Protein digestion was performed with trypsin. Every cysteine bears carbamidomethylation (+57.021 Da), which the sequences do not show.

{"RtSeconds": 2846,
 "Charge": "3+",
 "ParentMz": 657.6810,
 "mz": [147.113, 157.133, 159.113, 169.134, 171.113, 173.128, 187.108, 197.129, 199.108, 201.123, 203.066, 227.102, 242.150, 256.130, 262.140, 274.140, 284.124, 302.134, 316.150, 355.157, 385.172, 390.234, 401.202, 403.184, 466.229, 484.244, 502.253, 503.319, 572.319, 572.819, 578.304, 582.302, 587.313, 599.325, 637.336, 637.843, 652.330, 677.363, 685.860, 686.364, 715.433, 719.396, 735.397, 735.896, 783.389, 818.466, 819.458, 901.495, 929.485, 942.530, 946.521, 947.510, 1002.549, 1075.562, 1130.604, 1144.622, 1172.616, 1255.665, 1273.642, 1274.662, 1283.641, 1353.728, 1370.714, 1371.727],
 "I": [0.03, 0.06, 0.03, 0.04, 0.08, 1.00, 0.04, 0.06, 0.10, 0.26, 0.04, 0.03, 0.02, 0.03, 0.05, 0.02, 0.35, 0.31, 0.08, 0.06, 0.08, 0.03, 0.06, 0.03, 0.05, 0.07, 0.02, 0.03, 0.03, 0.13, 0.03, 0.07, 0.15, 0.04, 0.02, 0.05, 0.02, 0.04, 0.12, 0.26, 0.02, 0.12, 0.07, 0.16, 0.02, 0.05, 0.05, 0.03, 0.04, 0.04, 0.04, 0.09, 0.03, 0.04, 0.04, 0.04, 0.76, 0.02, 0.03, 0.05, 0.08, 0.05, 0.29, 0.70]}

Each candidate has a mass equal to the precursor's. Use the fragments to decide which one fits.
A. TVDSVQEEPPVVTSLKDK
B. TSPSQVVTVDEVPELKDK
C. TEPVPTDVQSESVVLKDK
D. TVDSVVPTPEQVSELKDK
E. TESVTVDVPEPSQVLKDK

D

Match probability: 99%
Annotation: y1+ = 147.113; y2+ = 262.140; y3+ = 390.234; y4+ = 503.319; y6+ = 719.396; y7+ = 818.466; y8+ = 946.521; y9+ = 1075.562; y10+ = 1172.616; y11++ = 637.336; y12+ = 1370.714; y12++ = 685.860; y13++ = 735.397; b2+ = 201.123; b3+ = 316.150; b4+ = 403.184; b5+ = 502.253; y3-NH3++ = 187.108; y8-NH3+ = 929.485; y10-NH3++ = 578.304; y11-H2O+ = 1255.665; b4-H2O+ = 385.172; b5-H2O+ = 484.244; a2+ = 173.128; int. VP-CO = 169.134; int. PT-CO = 171.113; int. VP = 197.129; int. PT = 199.108; int. DS = 203.066; int. PE = 227.102; int. VDS-H2O = 284.124; int. VDS = 302.134; int. VDSV = 401.202; int. PTPEQV = 652.330